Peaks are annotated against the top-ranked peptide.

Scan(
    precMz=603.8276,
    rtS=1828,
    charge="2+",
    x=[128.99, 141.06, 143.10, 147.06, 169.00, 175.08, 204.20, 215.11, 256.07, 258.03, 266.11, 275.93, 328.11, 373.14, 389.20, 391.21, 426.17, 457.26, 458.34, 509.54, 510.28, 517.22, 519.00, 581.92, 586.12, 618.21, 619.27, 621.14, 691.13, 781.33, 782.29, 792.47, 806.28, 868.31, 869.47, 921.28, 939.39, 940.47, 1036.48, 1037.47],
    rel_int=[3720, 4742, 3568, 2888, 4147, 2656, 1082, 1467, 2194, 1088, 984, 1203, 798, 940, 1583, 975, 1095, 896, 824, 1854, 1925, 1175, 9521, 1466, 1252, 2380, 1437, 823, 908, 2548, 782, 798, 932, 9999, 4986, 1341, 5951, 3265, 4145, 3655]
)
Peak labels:
  175.08 y1 +R
  389.20 y3 +TL
  517.22 y4 +Q
  618.21 y5 +T
  781.33 y6 +Y
  391.21 y6^2
  868.31 y7 +S
  939.39 y8 +A
  1036.48 y9 +P
  519.00 y9^2
  426.17 b5
  143.10 a2
  782.29 y6+i
  869.47 y7+i
  940.47 y8+i
Top candidate: AVPASYTQTLR [0.99]
PTMs: none
Calculated mass: 1205.6404 Da
Precursor mass error: +0.2 ppm
Explained intensity: 56%
Bond coverage: 8 of 10
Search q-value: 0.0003
Precursor neutral mass: 1205.641 Da
Stretches of unproven order: A1-V2, T9-L10

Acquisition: Origin (species): Xenopus laevis. Peptides were generated by digestion with trypsin. The mass spectrometer used was Orbitrap Fusion, with HCD as the fragmentation method. Fragment m/z values are accurate only to about 0.5.